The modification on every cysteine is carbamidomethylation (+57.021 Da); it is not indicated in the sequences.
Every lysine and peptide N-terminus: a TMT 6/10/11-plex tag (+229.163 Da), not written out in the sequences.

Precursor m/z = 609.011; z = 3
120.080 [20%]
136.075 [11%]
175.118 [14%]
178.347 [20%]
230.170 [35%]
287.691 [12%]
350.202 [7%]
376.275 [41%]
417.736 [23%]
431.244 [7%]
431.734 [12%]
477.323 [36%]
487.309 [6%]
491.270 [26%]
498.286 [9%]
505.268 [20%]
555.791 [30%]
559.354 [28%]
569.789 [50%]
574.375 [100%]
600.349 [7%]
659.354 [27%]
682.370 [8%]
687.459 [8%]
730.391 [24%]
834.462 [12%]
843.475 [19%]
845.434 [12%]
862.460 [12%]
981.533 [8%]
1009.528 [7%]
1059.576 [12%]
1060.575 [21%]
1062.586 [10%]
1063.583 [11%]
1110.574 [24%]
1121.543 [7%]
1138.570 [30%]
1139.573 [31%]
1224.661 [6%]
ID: REPSYFEIPTK, probability 99%
Modified residues: only the fixed ones
Chemical formula: C79[13C]8H135N17[15N]2O23
Monoisotopic mass: 1824.0187 Da
Matched intensity: 64%
Backbone bonds with an ion: 7 of 10
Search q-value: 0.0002
Neutral mass: 1824.011 Da
Order not fixed by the main ion series: R1-S4
Labelled peaks:
mz,ion
120.080,F immonium
136.075,Y immonium
230.170,intact tag
287.691,y(3) 2+
350.202,b(4) 2+
376.275,y(1)
431.734,b(5) 2+
477.323,y(2)
498.286,b(2)-NH3
505.268,b(6) 2+
569.789,b(7) 2+
574.375,y(3)
682.370,b(4)-NH3
687.459,y(4)
834.462,a(5)
845.434,b(5)-NH3
862.460,b(5)
981.533,a(6)
1009.528,b(6)
1110.574,a(7)
1121.543,b(7)-NH3
1138.570,b(7)
1139.573,b(7) isotope
Looks chimeric with: SNIDALLSR [z=2] - y(1) 175.118, b(2) 431.244, y(5) 559.354, b(4) 659.354, b(5) 730.391, b(6) 843.475

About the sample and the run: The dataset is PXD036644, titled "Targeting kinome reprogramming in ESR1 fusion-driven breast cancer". Organisms in this study: Homo sapiens and Mus musculus. Sample details: material: patient-derived xenograft tumor; clinical group: ER-positive breast cancer; fraction: 04. The digesting enzyme was trypsin. MS/MS on LTQ Orbitrap, fragmentation by HCD.